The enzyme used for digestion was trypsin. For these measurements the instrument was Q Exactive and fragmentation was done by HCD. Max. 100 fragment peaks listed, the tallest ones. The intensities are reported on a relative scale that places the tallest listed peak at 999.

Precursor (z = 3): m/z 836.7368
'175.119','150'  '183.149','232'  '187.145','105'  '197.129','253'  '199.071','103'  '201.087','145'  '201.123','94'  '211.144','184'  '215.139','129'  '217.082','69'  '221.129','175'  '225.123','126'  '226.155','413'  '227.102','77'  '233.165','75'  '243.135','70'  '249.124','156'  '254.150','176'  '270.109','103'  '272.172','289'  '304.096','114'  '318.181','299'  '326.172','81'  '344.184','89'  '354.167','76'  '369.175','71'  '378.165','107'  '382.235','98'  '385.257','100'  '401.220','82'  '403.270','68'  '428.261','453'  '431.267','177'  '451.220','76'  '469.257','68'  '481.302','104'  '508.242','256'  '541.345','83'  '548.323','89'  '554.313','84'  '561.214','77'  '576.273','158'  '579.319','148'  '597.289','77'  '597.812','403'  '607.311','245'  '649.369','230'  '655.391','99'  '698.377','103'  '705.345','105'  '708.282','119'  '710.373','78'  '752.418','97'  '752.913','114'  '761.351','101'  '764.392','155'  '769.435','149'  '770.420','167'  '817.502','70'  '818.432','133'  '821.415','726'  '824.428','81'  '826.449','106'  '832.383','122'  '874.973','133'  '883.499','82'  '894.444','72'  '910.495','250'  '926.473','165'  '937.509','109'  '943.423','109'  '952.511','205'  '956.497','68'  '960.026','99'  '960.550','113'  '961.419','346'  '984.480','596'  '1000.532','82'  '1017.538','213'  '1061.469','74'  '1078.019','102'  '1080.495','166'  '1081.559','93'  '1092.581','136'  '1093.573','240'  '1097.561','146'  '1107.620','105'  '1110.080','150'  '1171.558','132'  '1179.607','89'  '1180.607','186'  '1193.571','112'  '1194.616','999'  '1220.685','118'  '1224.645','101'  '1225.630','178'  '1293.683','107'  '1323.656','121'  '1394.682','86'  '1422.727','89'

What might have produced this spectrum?
[Gln->pyro-Glu]-QLEPGVFSGSEAEPLYGDTYLPR
Certainty: very strong, 99%
Next best: -

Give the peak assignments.
175.119	y1
197.129	a2
225.123	b2
254.150	internal-PGV
272.172	y2
326.172	a3
354.167	b3
385.257	y3
401.220	internal-PGVF
451.220	b4
508.242	b5
548.323	y4
597.812	y10++
607.311	b6
649.369	y5
764.392	y6
821.415	y7
984.480	y8
1078.019	y20++
1097.561	y9
1194.616	y10
1323.656	y11
1394.682	y12